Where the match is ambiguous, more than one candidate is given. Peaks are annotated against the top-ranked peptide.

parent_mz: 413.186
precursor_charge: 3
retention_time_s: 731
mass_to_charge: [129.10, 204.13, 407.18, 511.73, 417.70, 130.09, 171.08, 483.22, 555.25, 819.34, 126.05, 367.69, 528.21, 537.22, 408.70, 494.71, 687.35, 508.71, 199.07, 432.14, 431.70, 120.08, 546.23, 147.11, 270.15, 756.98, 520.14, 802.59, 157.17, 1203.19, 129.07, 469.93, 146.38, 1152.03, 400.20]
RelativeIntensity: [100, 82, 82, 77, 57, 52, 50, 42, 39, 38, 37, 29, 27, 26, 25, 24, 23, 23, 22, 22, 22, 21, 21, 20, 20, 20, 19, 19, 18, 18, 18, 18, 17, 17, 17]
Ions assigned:
mz,ion
147.11,y1
204.13,y2
417.70,y7++
483.22,y8++
511.73,y9++
555.25,y10++
129.10,y1-H2O
130.09,y1-NH3
408.70,y7-H2O++
199.07,b2-NH3
508.71,b9-H2O++
537.22,b10-H2O++
407.18,precursor-H2O+++
Matches:
  QSGMSREEEGK | firm, 99%
Theoretical neutral mass: 1236.5405 Da | Share of listed intensity explained: 56% | Bonds covered: 6 of 10 | Taxon: Trichoplusia ni | Stretches of unproven order: S5-E9

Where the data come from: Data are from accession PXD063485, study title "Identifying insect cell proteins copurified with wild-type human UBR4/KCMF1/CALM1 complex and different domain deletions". The sample analysed here came from Trichoplusia ni. Conditions of this sample: strain: High Five cells; material: purified recombinant human UBR4/KCMF1/CALM1 complex with copurified insect proteins; extract: HisTrap affinity and size-exclusion purification. The proteins underwent trypsin digestion. Instrument and fragmentation method: Orbitrap Exploris 480, HCD.